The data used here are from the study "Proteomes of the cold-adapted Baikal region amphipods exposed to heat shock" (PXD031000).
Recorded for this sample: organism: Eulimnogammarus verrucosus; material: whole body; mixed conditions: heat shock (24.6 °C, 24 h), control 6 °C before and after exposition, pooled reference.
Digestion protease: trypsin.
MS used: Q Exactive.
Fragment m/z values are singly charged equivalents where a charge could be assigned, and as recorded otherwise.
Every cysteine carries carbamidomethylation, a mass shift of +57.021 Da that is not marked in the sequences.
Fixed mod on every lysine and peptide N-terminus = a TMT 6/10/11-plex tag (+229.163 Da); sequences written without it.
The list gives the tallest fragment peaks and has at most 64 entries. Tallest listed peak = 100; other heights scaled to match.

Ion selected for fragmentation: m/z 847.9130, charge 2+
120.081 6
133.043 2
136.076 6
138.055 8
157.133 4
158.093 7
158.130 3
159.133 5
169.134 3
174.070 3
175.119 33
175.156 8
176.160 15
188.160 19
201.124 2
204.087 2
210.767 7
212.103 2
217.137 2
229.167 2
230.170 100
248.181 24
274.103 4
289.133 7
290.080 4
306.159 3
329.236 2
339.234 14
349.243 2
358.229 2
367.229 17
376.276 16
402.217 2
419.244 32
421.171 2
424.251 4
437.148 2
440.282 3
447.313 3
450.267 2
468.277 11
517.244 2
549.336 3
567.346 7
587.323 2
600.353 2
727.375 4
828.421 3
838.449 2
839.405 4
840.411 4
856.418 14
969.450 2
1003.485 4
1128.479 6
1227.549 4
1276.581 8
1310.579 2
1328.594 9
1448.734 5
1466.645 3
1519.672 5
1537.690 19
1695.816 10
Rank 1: HTVCEFTGDIMR
Reliability: 0.99
Competing matches: n/a
Molecular formula: C69[13C]4H116N19[15N]O22S2
Mass error: -0.3 ppm
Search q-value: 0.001
Precursor neutral mass: 1693.811 Da
Labelled peaks: 120.081 = immonium F | 133.043 = immonium C(cam) | 158.093 = y1-NH3 | 175.119 = y1 | 230.170 = whole tag | 274.103 = TGD internal | 289.133 = y2-NH3 | 306.159 = y2 | 339.234 = a1 | 367.229 = b1 | 402.217 = y3-NH3 | 419.244 = y3 | 421.171 = FTGD internal | 437.148 = CEF internal | 440.282 = a2 | 450.267 = b2-H2O | 468.277 = b2 | 517.244 = y4-NH3 | 549.336 = b3-H2O | 567.346 = b3 | 727.375 = b4 | 828.421 = a5 | 839.405 = y7 | 840.411 = y7 M+1 | 856.418 = b5 | 1003.485 = b6 | 1128.479 = y9 | 1227.549 = y10 | 1276.581 = b9 | 1310.579 = y11-H2O | 1328.594 = y11